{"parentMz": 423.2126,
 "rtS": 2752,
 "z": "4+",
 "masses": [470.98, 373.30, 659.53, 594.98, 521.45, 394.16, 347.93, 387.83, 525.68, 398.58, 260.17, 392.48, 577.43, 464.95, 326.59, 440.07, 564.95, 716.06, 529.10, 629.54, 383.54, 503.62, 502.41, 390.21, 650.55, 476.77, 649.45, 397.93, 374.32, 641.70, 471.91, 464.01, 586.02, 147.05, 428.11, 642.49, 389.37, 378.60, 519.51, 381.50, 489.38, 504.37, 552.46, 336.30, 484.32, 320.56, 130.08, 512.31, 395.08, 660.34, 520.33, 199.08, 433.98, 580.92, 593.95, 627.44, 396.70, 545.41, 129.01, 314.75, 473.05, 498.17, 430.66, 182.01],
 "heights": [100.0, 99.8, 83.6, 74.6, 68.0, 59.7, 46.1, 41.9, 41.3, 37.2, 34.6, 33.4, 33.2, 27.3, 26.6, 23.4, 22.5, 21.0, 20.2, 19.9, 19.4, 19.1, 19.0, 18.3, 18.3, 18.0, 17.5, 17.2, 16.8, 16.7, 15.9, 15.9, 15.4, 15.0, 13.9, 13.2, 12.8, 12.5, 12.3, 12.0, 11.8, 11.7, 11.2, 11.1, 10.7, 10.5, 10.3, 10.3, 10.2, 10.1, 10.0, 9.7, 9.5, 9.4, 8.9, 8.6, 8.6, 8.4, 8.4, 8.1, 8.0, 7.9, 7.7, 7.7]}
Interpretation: DM[+15.9949]QLHREDFEIIK (near certain)
PTMs: oxidation on M2
Precursor error: +1.2 ppm
Matched intensity: 41%
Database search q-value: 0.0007
Measured neutral mass: 1688.821 Da
Residues whose order the peaks leave open: D1-L4, H5-E7
Peak assignments: y1 (147.05) | y2 (260.17) | b8^3 (347.93) | y3 (373.30) | y3 iso1 (374.32) | b7^2 (464.01) | y4-H2O (484.32) | y4 (502.41) | b4 (504.37) | b8^2 (521.45) | y8^2 or y12^3 (525.68) | y9^2 (593.95) | b9^2 (594.98) | y5 (649.45) | y10^2 or b10-H2O^2 (650.55) | b10^2 (659.53) | b11^2 (716.06)

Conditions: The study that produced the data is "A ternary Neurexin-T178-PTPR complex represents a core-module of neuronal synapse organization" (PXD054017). The study's record names Mus musculus and Rattus norvegicus. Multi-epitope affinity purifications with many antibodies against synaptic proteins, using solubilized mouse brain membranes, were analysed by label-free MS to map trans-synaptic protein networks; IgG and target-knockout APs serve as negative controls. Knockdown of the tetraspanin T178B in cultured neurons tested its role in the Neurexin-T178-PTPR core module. The sample: material: brain membrane fraction; treatment: affinity purification with anti-XKR6; method: Orbitrap Elite, CID top10. The enzyme used for digestion was trypsin. MS2 resolution: low (0.5 m/z tolerance).